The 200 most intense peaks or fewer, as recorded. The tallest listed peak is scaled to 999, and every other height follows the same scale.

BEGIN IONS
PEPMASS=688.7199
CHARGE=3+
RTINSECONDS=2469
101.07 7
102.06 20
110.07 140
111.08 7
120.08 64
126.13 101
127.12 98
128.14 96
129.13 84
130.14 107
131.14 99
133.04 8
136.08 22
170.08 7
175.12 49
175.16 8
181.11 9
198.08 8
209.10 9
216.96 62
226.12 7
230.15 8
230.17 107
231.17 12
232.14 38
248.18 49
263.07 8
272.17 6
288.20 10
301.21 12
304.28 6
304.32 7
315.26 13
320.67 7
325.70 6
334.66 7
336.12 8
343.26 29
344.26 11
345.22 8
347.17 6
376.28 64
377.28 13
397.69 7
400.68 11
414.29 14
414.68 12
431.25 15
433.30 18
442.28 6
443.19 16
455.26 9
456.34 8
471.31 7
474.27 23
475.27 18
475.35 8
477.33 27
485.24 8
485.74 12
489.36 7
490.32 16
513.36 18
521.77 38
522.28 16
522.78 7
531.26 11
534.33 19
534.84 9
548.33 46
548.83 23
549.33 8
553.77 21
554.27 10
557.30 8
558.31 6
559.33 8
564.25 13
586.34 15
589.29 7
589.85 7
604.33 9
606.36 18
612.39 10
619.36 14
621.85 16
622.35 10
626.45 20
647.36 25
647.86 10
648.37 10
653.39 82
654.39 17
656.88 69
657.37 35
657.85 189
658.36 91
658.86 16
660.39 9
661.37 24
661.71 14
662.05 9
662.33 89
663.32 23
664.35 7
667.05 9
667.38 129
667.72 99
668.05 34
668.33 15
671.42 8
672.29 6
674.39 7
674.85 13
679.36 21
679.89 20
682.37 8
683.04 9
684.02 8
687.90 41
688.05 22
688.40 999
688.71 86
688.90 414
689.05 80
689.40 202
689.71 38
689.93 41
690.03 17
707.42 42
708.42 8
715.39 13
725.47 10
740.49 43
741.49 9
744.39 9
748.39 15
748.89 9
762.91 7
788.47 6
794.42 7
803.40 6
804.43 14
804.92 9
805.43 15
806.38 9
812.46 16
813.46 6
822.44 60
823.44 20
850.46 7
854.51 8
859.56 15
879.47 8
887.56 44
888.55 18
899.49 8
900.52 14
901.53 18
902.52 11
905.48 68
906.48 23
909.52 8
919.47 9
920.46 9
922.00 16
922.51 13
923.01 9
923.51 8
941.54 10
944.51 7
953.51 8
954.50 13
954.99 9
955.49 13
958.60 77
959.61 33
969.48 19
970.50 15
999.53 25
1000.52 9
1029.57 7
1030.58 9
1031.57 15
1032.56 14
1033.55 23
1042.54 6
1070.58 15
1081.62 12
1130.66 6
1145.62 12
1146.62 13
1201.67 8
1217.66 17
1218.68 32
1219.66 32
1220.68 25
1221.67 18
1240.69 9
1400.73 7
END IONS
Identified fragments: 376.28 = y1 +K(tmt), 477.33 = y2 +T, 606.36 = y3 +E, 707.42 = y4 +T, 822.44 = y5 +D, 969.48 = y6 +M(ox), 485.24 = y6++, 553.77 = y7++ +H, 589.29 = y8++ +A, 301.21 = b1 +(tmt)-A, 414.29 = b2 +L, 513.36 = b3 +V, 626.45 = b4 +L, 740.49 = b6 +GG, 887.56 = b7 +F, 958.60 = b8 +A, 548.33 = b9++ +H, 621.85 = b10++ +M(ox), 679.36 = b11++ +D, 794.42 = b13++ +TE, 804.43 = y5-H2O, 805.43 = y5-NH3, 905.48 = y6-CH4SO, 1042.54 = y7-CH4SO, 521.77 = y7-CH4SO++, 667.38 = precursor-CH4SO+++, 683.04 = precursor-NH3+++, 688.71 = precursor+++, 1032.56 = precursor++, 102.06 = immonium E, 110.07 = immonium H, 120.08 = immonium F, 230.17 = intact tag, 126.13 = reporter, 127.12 = reporter, 128.14 = reporter, 129.13 = reporter, 130.14 = reporter, 131.14 = reporter, 111.08 = immonium H M+1, 231.17 = intact tag M+1, 377.28 = y1 M+1, 522.28 = y7-CH4SO++ M+1, 522.78 = y7-CH4SO++ M+2, 548.83 = b9++ M+1, 549.33 = b9++ M+2, 554.27 = y7++ M+1, 622.35 = b10++ M+1, 667.72 = precursor-CH4SO+++ M+1, 668.05 = precursor-CH4SO+++ M+2, 689.05 = precursor+++ M+1, 708.42 = y4 M+1, 741.49 = b6 M+1, 823.44 = y5 M+1, 906.48 = y6-CH4SO M+1, 959.61 = b8 M+1
Proposed sequence: (tmt)-ALVLGGFAHM(ox)DTETK(tmt) (highly likely, 90%)
Monoisotopic mass: 2063.1127 Da
Precursor error: +12.2 ppm
Share of listed intensity explained: 36%
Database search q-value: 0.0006
Protein match: Exportin-4 (Xpo4, A0ABK0LER7)
Location: 879-893
Residues whose order the peaks leave open: none

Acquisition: Sample species: Rattus norvegicus. Experimental condition: material: adenohypophysis; multiplexed conditions: negative control and GnRH (gonadorelin) treated. The digesting enzyme was trypsin. Instrument: Q Exactive HF (fragmentation by HCD).